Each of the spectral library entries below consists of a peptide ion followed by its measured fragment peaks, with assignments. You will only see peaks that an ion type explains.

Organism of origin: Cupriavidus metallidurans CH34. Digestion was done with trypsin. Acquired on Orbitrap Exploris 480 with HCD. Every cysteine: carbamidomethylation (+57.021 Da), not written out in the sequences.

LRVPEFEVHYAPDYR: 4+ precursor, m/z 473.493
(169.134) 4 = VP-CO internal
(175.119) 20 = y1
(197.128) 7 = VP internal
(199.108) 4 = PE-CO internal
(209.140) 4 = VH-CO internal
(213.087) 6 = PD internal
(227.102) 6 = PE internal
(237.134) 9 = VH internal
(249.122) 7 = EF-CO internal
(253.165) 30 = b2-NH3
(270.192) 40 = b2
(275.634) 7 = y4(2+)
(277.118) 10 = EF internal
(321.154) 5 = y2-NH3
(326.170) 6 = VPE internal
(338.182) 100 = y2
(341.266) 17 = a3
(348.163) 5 = EVH-H2O internal
(366.176) 10 = EVH internal
(369.260) 57 = b3
(372.167) 5 = HYA internal
(453.209) 6 = y3
(461.215) 11 = y7(2+)
(482.269) 4 = RVPE internal
(513.243) 7 = FEVH internal
(533.235) 4 = y4-NH3
(550.258) 17 = y4
(567.362) 10 = a5
(595.356) 28 = b5
(621.298) 22 = y5
(784.361) 38 = y6
(921.422) 11 = y7
(970.531) 5 = b8
Conf.: near certain, 99%